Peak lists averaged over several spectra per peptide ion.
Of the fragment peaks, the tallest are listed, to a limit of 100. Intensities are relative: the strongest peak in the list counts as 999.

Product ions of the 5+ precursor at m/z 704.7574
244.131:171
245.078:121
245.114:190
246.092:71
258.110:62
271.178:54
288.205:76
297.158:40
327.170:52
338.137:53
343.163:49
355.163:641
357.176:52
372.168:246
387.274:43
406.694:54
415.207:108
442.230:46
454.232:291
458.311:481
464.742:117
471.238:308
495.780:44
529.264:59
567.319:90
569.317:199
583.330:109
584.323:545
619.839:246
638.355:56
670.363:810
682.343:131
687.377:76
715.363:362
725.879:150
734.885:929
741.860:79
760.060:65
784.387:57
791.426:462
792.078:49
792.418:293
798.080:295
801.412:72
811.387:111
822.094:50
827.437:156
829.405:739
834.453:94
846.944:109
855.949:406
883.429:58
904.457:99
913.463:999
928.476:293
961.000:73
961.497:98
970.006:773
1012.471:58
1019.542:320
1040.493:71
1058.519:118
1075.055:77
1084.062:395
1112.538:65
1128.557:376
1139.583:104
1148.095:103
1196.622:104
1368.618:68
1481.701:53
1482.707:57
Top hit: AHYVLMNVEAPQEVIDELETTFRFNDAVIR, 99%
Modified residues: none | Elemental formula: C157H243N41O49S | Calculated monoisotopic mass: 3518.7504 Da | From protein: Small ribosomal subunit protein bS6 (rpsF, P02358) | Protein positions: 57-86 | Stretches of unproven order: A1-Y3, N25-D26, I29-R30
Fragment assignments: 288.205 (y2 +IR); 387.274 (y3 +V); 458.311 (y4 +A); 687.377 (y6 +ND); 834.453 (y7 +F); 495.780 (y8²⁺ +R); 569.317 (y9²⁺ +F); 619.839 (y10²⁺ +T); 670.363 (y11²⁺ +T); 734.885 (y12²⁺ +E); 791.426 (y13²⁺ +L); 855.949 (y14²⁺ +E); 913.463 (y15²⁺ +D); 970.006 (y16²⁺ +I); 1019.542 (y17²⁺ +V); 1084.062 (y18²⁺ +E); 1148.095 (y19²⁺ +Q); 1196.622 (y20²⁺ +P); 798.080 (y20³⁺); 372.168 (b3 +AHY); 471.238 (b4 +V); 584.323 (b5 +L); 715.363 (b6 +M); 829.405 (b7 +N); 415.207 (b7²⁺); 928.476 (b8 +V); 464.742 (b8²⁺); 529.264 (b9²⁺ +E); 1128.557 (b10 +A); 1482.707 (b13 +PQE); 741.860 (b13²⁺); 271.178 (y2-NH3); 725.879 (y12-H2O²⁺); 846.944 (y14-H2O²⁺); 904.457 (y15-H2O²⁺); 961.000 (y16-H2O²⁺); 961.497 (y16-NH3²⁺); 1075.055 (y18-H2O²⁺); 1139.583 (y19-NH3²⁺); 406.694 (b7-NH3²⁺); 1040.493 (b9-NH3); 801.412 (a7); 245.078 (int. DE); 246.092 (int. MN); 258.110 (int. QE); 297.158 (int. APQ); 343.163 (int. NVE); 355.163 (int. PQE); 357.176 (int. QEV); 454.232 (int. PQEV); 567.319 (int. PQEVI); 682.343 (int. PQEVID)

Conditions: The biological source of the sample is Escherichia coli. MS2 fragmentation method: HCD.